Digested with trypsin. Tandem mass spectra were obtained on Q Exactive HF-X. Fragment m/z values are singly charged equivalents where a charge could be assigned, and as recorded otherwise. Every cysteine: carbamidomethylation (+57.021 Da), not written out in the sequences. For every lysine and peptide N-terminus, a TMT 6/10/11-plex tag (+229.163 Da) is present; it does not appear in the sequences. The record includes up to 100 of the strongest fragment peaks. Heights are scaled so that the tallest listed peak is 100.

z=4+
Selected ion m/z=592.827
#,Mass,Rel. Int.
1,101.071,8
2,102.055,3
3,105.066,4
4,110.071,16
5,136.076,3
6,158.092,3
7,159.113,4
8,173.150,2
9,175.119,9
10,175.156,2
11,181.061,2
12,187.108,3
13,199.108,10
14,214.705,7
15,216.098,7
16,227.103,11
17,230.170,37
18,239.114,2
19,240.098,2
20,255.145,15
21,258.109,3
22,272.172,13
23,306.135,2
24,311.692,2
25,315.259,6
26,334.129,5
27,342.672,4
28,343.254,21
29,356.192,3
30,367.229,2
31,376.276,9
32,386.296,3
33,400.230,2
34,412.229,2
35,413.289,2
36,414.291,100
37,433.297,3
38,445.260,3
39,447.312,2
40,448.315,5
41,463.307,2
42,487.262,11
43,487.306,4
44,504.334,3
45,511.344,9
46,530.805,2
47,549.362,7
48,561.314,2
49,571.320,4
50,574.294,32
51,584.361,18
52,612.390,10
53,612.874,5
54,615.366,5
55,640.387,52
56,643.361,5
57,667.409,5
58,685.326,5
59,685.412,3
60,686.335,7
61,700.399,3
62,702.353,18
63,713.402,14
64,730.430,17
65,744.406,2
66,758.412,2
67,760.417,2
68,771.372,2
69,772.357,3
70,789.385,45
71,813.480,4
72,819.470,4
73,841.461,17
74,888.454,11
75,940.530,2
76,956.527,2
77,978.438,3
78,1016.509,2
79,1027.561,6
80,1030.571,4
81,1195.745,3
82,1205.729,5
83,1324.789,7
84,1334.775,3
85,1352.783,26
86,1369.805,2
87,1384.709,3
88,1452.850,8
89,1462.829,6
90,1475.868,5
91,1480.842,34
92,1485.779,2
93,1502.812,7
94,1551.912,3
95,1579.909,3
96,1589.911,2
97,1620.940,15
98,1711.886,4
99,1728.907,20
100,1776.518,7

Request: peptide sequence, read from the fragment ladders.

The precursor, m/z 592.827 with charge state 4+, has neutral mass 2367.279 Da.

Reading the y ions from the C-terminus, with water plus a proton (19.018) as the start:
y1 175.119: +156.101 = R
y2 272.172: +97.053 = P
y3 400.230: +128.058 = Q
y4 487.262: +87.032 = S
y5 574.294: +87.032 = S
y6 702.353: +128.059 = Q
y7 789.385: +87.032 = S
y8 888.454: +99.069 = V
y9 1016.509: +128.055 = Q
y11 1502.812: +486.303 = a gap that may be E + K(+229.16) (this step gives no order)
y13 1728.907: +226.095 = a gap that may be E + P (this step gives no order)
The gap from the last y ion to the whole peptide (MH+) is 639.38, which corresponds to a gap, not read here

b series, N-terminal end first, starting from the mass of a proton (1.007):
b1 343.254: +342.247 = L/I with the terminal +229.16
b2 414.291: +71.037 = A
b3 511.344: +97.053 = P
b4 640.387: +129.043 = E
b ion 1352.783: +712.396 = a gap, not read here
b ion 1480.842: +128.059 = Q
b ion 1579.909: +99.067 = V

What the steps support is LAPE[gap 226.095][gap 486.303]QVSQSSQPR; they leave the rest open. L stands for leucine or isoleucine, which have the same mass.

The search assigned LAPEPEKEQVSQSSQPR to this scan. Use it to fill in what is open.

- PE: calculated 226.095, observed 226.095
- K[TMT6plex]E: calculated 486.300, observed 486.303
Whole peptide: calculated 2367.280 Da, measured 2367.279.

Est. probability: 0.99
Matched peaks: 101.071 = Q immonium; 102.055 = E immonium; 158.092 = y1-NH3; 159.113 = internal VS-CO; 175.119 = y1; 187.108 = internal VS; 199.108 = internal PE-CO; 216.098 = internal SQ; 227.103 = internal PE; 230.170 = cleaved tag; 240.098 = internal EQ-H2O; 255.145 = y2-NH3; 258.109 = internal EQ; 272.172 = y2; 315.259 = a1; 342.672 = y6-H2O++; 343.254 = b1; 386.296 = a2; 400.230 = y3; 414.291 = b2; 487.262 = y4; 487.306 = internal EK; 511.344 = b3; 574.294 = y5; 584.361 = internal PEK; 612.390 = a4; 615.366 = internal KEQ; 640.387 = b4; 685.326 = y6-NH3; 702.353 = y6; 713.402 = internal EPEK; 744.406 = internal EKEQ; 771.372 = y7-H2O; 772.357 = y7-NH3; 789.385 = y7; 841.461 = internal PEKEQ; 888.454 = y8; 940.530 = internal PEKEQV; 1016.509 = y9; 1205.729 = b7-H2O; 1324.789 = a8; 1334.775 = b8-H2O; 1352.783 = b8; 1452.850 = a9; 1462.829 = b9-H2O; 1480.842 = b9; 1485.779 = y11-NH3; 1502.812 = y11; 1551.912 = a10; 1579.909 = b10; 1711.886 = y13-NH3; 1728.907 = y13